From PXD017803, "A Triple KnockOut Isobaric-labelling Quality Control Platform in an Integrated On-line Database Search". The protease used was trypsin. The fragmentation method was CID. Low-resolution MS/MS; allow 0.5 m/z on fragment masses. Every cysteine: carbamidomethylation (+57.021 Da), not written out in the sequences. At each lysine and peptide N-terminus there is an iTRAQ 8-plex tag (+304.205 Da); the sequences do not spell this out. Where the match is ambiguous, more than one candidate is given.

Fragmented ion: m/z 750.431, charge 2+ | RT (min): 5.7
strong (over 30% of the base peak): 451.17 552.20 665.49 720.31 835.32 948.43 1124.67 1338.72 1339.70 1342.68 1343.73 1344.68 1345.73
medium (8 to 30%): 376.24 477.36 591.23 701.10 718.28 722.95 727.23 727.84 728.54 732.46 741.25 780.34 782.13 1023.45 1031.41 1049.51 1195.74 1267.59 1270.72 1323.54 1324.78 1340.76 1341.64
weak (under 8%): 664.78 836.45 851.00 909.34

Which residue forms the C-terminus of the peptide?
Lysine (K).

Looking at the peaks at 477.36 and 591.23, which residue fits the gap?
The observed gap, 113.87, agrees with the residue mass of asparagine (N), 114.04.

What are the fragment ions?
451.17 [y1]; 552.20 [y2]; 665.49 [y3]; 780.34 [y4]; 909.34 [y5]; 1023.45 [y6]; 1124.67 [y7]; 376.24 [b1]; 477.36 [b2]; 591.23 [b3]; 720.31 [b4]; 835.32 [b5]; 948.43 [b6]; 1049.51 [b7]; 1031.41 [b7-18]; 741.25 [precursor-18^2+]; 836.45 [b5 13C]

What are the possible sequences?
ATNEDITK (99%)

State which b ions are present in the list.
b1, b2, b3, b4, b5, b6 and b7.

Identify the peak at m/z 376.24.
At m/z 376.24: b1, corresponding to the first residue (A), charge 1+.